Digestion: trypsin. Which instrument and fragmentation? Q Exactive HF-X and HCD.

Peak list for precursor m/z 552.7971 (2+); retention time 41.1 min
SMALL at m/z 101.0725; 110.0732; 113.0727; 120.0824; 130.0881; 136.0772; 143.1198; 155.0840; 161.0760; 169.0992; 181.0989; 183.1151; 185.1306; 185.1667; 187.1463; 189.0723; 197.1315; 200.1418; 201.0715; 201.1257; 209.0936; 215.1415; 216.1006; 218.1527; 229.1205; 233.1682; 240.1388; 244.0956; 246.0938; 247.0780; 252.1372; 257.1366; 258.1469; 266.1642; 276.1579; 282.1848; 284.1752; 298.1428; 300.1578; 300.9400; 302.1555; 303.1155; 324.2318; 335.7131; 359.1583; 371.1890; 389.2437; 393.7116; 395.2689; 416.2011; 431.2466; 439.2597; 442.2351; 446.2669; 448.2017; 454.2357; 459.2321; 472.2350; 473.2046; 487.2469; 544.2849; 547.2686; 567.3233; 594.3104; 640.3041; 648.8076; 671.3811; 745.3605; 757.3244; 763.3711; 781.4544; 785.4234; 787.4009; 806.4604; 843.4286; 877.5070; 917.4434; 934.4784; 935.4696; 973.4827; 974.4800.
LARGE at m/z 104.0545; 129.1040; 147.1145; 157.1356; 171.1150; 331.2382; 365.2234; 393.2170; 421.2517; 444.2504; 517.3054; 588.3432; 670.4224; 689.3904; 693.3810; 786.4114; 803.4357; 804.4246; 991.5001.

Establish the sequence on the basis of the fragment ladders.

The precursor is at m/z 552.7971, its charge is 2+, and its neutral mass is 1103.580 Da.

From a start of water plus a proton (19.018), the y ions read from the C-terminal end:
y1 147.1145: +128.0967 = K
y2 218.1527: +71.0382 = A
y3 331.2382: +113.0855 = L/I
y4 446.2669: +115.0287 = D
y5 517.3054: +71.0385 = A
y6 588.3432: +71.0378 = A
y7 689.3904: +101.0472 = T
y8 803.4357: +114.0453 = N
y9 934.4784: +131.0427 = M
y10 991.5001: +57.0217 = G
Step from the last y ion to MH+: 113.09 = L/I

b ladder, starting at 1.007 for a proton, read from the N-terminus:
b2 171.1150: +170.1077 = maybe A + V, or G + L/I; order not shown
b3 302.1555: +131.0405 = M
b4 416.2011: +114.0456 = N

So the match is LGMNTAADLAK, and its mass works out to 1103.564 Da. These steps cannot tell L from I.

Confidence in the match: 0.99
Fragment ions: immonium M (104.0545) | y8 (803.4357) | y7 (689.3904) | y6 (588.3432) | y10 (991.5001) | b2 (171.1150) | y5 (517.3054) | y1 (147.1145) | y1-H2O (129.1040) | int LA-CO (157.1356) | y8-H2O 2+ (393.2170) | y3 (331.2382) | y8-NH3 (786.4114) | y2 (218.1527) | y4 (446.2669) | a2 (143.1198) | y9 (934.4784) | y1-NH3 (130.0881) | int MN (246.0938) | y10-NH3 (974.4800) | int GM-CO (161.0760) | y2-NH3 (201.1257) | y8-H2O (785.4234) | y7-H2O (671.3811) | y9-NH3 2+ (459.2321) | y9-NH3 (917.4434) | int NT (216.1006) | int GM (189.0723) | y8-NH3 2+ (393.7116) | int ADL (300.1578) | b3 (302.1555) | int LA (185.1306) | p-NH3 2+ (544.2849) | y10-H2O 2+ (487.2469) | b4 (416.2011) | y10-H2O (973.4827) | y2-H2O (200.1418) | int DL (229.1205) | int TAAD (359.1583) | b8-NH3 (757.3244) | int GMN (303.1155)